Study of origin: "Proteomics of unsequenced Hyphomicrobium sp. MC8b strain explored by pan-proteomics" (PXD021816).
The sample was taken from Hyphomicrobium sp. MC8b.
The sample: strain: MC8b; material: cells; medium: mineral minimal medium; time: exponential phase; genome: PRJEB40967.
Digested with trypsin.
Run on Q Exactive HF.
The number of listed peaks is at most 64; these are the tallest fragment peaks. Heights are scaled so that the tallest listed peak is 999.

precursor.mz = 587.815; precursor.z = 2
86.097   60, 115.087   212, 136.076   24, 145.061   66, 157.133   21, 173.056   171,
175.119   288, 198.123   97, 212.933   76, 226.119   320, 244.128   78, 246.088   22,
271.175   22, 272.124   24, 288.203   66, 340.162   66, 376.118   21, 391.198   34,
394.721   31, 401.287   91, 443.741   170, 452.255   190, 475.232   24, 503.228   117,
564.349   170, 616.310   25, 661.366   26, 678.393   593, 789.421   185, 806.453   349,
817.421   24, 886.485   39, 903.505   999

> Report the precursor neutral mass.
M = (m/z − 1.00728) × 2 = 1173.615 Da.

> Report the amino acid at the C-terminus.
R (arginine).

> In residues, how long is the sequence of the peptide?
Length: 10 residues.

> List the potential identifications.
DGVPQNYILR, probability 99%

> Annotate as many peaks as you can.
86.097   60 [imm L/I], 115.087   212 [?], 136.076   24 [imm Y], 145.061   66 [a2], 157.133   21 [?], 173.056   171 [b2],
175.119   288 [y1], 198.123   97 [int. PQ-28], 212.933   76 [?], 226.119   320 [int. PQ], 244.128   78 [a3], 246.088   22 [?],
271.175   22 [y2-17], 272.124   24 [b3], 288.203   66 [y2], 340.162   66 [int. PQN], 376.118   21 [?], 391.198   34 [int. NYI],
394.721   31 [?], 401.287   91 [y3], 443.741   170 [y7-17^2+], 452.255   190 [y7^2+], 475.232   24 [?], 503.228   117 [int. PQNY],
564.349   170 [y4], 616.310   25 [int. PQNYI], 661.366   26 [y5-17], 678.393   593 [y5], 789.421   185 [y6-17], 806.453   349 [y6],
817.421   24 [?], 886.485   39 [y7-17], 903.505   999 [y7]

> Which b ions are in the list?
b2 and b3.

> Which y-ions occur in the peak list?
y1, y2, y3, y4, y5, y6 and y7.